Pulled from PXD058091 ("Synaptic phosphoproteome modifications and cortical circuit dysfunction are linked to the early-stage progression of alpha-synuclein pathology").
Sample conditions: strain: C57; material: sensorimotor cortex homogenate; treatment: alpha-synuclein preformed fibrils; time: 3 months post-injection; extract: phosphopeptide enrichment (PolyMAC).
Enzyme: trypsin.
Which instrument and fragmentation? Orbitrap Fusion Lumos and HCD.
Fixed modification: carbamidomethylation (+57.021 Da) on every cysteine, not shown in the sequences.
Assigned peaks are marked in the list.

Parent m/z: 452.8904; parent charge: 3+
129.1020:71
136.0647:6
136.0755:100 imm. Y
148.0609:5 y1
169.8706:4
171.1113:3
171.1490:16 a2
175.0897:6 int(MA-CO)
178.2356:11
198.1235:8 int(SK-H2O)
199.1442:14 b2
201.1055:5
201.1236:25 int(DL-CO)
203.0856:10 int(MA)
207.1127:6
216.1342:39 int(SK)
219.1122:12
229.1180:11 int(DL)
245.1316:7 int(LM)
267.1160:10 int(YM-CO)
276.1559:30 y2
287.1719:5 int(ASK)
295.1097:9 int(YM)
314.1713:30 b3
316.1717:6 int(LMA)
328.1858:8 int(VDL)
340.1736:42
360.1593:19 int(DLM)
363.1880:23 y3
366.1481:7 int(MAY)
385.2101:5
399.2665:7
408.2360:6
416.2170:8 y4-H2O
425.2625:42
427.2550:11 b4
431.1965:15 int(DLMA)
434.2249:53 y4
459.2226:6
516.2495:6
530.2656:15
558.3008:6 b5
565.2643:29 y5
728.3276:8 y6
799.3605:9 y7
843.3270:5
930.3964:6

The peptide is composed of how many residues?
12 residues.

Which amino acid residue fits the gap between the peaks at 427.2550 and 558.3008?
Observed difference: 131.0458. Matching residue: methionine (M). Residue mass: 131.0405.

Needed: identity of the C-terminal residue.
That is glutamate (E).

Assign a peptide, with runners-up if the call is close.
* VVDLMAYMASKE | 99%

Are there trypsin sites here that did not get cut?
1, on the C-terminal side of K11.

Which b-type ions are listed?
b2, b3, b4 and b5.

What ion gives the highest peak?
Identity of m/z 136.0755: imm. Y - the immonium ion of tyrosine.